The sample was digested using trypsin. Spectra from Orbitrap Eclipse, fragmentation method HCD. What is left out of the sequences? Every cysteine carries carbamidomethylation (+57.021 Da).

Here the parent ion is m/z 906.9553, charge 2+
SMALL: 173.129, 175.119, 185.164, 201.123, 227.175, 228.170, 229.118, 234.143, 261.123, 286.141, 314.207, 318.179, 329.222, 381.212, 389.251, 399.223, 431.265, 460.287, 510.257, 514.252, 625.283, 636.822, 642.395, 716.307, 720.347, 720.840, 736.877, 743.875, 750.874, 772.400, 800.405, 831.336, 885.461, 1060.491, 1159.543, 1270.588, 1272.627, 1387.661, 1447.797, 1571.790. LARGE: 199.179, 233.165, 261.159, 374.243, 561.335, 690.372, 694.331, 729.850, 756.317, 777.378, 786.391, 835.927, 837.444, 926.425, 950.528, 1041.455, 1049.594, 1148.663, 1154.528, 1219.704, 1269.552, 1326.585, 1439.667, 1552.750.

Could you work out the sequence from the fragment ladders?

Precursor m/z 906.9553, charge 2+, neutral mass 1811.896 Da.

y ions, from the C-terminus, starting at water plus a proton (19.018):
y2 234.143: +215.125 = a gap (could be K + S, in either order)
y3 381.212: +147.069 = F
y4 510.257: +129.045 = E
y5 625.283: +115.026 = D
y6 756.317: +131.034 = M
y8 926.425: +170.108 = a gap (could be A + V, or G + L/I, in either order)
y9 1041.455: +115.030 = D
y10 1154.528: +113.073 = L/I
y11 1269.552: +115.024 = D
y12 1326.585: +57.033 = G
y13 1439.667: +113.082 = L/I
y14 1552.750: +113.083 = L/I
Difference between MH+ and the last y ion: 260.15 = a gap (could be F + L/I, in either order)

b series, reading in from the N-terminus, initial value a proton (1.007):
b2 261.159: +260.152 = a gap (could be F + L/I, in either order)
b3 374.243: +113.084 = L/I

These steps get as far as (260.152 Da)LLGDLD(170.108 Da)MDEF(215.125 Da), leaving the gaps open. I and L are not distinguished.

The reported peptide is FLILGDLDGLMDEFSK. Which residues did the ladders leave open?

FL accounts for the 260.152 gap (calc. 260.152).
GL accounts for the 170.108 gap (calc. 170.106).
SK accounts for the 215.125 gap (calc. 215.127).
Whole peptide: calculated 1811.902 Da, measured 1811.896.

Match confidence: secure, 99%
Peak identities:
261.159,b2
1326.585,y12
1439.667,y13
233.165,a2
374.243,b3
926.425,y8
1041.455,y9
1269.552,y11
1154.528,y10
199.179,internal LI-CO
756.317,y6
1552.750,y14
227.175,internal LI
201.123,internal DL-CO
625.283,y5
381.212,y3
510.257,y4
399.223,internal ILGD
286.141,internal LGD
234.143,y2
720.347,y13 2+
229.118,internal DL
Likely interfering peptide: VKEDEDDKTVLDLAVVLFETATLR/3 at m/z 907.15, with y1 175.119, b2 228.170, y3 389.251, y4 460.287, y5 561.335, y6 690.372, b6 716.307, b7 831.336, y7 837.444, y8 950.528, y9 1049.594, y10 1148.663, b10 1159.543, y11 1219.704, b11 1272.627, b12 1387.661